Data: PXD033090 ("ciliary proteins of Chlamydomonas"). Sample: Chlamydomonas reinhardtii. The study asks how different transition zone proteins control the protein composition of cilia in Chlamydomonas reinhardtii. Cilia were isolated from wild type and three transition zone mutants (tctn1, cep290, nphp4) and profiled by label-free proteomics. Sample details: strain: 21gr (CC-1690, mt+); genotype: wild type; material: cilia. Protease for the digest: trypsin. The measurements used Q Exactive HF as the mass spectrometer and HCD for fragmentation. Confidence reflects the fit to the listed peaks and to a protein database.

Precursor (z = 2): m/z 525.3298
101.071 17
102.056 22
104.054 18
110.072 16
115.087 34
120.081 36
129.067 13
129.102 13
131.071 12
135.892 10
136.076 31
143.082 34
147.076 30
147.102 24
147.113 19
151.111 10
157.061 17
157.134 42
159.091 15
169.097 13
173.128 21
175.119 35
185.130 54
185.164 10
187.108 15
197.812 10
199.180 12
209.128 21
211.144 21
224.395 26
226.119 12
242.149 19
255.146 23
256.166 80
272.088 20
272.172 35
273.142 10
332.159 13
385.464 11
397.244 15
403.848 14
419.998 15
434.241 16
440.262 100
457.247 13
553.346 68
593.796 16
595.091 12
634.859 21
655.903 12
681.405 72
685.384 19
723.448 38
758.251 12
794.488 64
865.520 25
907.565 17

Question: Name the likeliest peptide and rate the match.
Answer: AALLQLPAPR
P(correct): 99%
Alternatives: none

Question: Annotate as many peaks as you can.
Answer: 101.07: imm(Q); 115.09: a2; 143.08: b2; 175.12: y1; 255.15: y2-NH3; 256.17: b3; 272.17: y2; 440.26: y4; 553.35: y5; 681.41: y6; 794.49: y7; 907.57: y8

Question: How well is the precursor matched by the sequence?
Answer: Theoretical m/z = 525.3269, thus error = +5.5 ppm.